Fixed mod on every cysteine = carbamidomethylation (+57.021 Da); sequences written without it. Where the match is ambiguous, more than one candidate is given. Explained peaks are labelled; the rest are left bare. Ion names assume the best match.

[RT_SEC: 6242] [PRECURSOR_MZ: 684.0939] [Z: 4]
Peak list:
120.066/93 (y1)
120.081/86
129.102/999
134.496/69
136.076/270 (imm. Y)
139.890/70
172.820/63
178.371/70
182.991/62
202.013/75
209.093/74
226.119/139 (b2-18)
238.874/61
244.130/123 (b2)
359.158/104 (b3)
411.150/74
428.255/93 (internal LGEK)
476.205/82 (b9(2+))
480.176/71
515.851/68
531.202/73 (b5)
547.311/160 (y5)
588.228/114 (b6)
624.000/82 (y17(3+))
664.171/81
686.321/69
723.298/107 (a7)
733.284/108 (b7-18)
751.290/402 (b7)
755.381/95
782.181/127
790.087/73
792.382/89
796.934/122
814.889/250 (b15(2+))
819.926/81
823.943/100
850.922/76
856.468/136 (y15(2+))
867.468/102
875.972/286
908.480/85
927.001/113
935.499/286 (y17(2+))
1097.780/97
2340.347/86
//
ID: DKDGN[+0.9840]GYISAAELRHVMTNLGEKLT (probable, 85%)
Modified residues: deamidation on N5 | Chemical formula: C116H189N33O41S | Mass error: +0.9 ppm | Explained intensity: 43% | Bond coverage: 11 of 24 | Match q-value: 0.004 | Order not fixed by the main ion series: D1-K2, G4-N5, A11-H15, V16-L20, G21-L24

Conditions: Proteolysis: Asp-N. The instrument was Orbitrap Exploris 480, and the fragmentation method was HCD.